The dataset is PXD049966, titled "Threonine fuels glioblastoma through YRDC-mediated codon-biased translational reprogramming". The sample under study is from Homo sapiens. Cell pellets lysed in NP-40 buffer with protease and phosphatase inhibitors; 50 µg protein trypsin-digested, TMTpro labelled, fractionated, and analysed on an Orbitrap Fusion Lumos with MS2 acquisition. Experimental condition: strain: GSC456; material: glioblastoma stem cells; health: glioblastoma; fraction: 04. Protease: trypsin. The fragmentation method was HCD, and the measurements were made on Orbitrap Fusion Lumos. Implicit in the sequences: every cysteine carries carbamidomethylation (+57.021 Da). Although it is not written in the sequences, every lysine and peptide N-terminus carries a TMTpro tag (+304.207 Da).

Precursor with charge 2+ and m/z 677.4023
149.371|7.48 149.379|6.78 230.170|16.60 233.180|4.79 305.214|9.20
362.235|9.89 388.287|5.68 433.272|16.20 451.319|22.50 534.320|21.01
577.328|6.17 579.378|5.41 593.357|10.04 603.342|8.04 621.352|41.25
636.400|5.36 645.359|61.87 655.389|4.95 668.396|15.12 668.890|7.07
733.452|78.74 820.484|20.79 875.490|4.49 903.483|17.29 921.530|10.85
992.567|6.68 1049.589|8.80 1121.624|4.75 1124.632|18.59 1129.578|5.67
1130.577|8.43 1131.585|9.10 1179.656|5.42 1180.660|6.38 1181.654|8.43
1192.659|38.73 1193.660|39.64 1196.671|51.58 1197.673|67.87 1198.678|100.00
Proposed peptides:
1. GATSPGQK [0.99]
Theoretical neutral mass: 1352.7909 Da
Intensity explained: 39%
Cleavages seen: 7 of 7
Protein: WD repeat-containing protein 43 (WDR43, Q15061)
Location: 587-594
Protein's organism: Homo sapiens
Precursor neutral mass: 1352.790 Da
Peaks accounted for: 305.214 = whole tag, 362.235 = b1, 433.272 = b2, 451.319 = y1, 534.320 = b3, 579.378 = y2, 593.357 = a4, 603.342 = b4-18, 621.352 = b4, 636.400 = y3, 668.396 = p-18^2, 668.890 = p-17^2, 733.452 = y4, 820.484 = y5, 875.490 = a7, 903.483 = b7, 921.530 = y6, 992.567 = y7